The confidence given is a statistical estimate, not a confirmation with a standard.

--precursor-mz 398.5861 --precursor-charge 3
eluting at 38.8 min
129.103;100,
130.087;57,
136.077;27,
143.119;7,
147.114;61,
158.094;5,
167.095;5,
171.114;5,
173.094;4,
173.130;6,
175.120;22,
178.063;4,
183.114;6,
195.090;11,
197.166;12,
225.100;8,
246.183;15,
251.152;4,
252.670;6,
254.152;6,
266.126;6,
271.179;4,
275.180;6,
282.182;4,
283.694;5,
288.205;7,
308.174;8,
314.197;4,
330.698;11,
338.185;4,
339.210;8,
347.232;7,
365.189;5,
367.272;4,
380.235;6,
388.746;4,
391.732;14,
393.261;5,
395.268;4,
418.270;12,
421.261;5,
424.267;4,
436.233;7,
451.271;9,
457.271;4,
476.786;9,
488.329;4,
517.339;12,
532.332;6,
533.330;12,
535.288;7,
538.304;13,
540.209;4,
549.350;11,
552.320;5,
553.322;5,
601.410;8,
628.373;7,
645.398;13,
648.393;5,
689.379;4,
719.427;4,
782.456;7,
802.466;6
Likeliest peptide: KLGLHQVATVK (very high)
Molecular formula: C54H96N16O14; Intensity explained: 66%; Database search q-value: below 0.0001; Protein match: Uncharacterized protein (A0A8R2LV52); Residues: 113-123; Precursor neutral mass: 1192.736 Da; Order taken from the database: G3-L4
Peaks accounted for: y1 = 147.11, y2 = 246.18, y3 = 347.23, y4 = 418.27, y5 = 517.34, y6 = 645.40, y7 = 782.46, y7²⁺ = 391.73, y9²⁺ = 476.79, y10²⁺ = 533.33, b5 = 549.35, b5²⁺ = 275.18, b6²⁺ = 339.21, b7²⁺ = 388.75, b8²⁺ = 424.27, y1-H2O = 129.10, y1-NH3 = 130.09, y6-NH3 = 628.37, y6-H2O²⁺ = 314.20, b3-NH3 = 282.18, b4-NH3 = 395.27, b5-NH3 = 532.33, b6-NH3²⁺ = 330.70, b7-NH3²⁺ = 380.24, internal LG-CO = 143.12, internal LG = 171.11, internal AT = 173.09, internal LH = 251.15, internal HQ = 266.13, internal GLH = 308.17, internal LGLH = 421.26, internal GLHQ = 436.23

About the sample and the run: The sample was taken from Bombyx mori. Conditions of this sample: material: whole animal; time: egg, freshly laid (white); stage: egg. The protease here was trypsin. The instrument was Orbitrap Exploris 480, and the fragmentation method was HCD.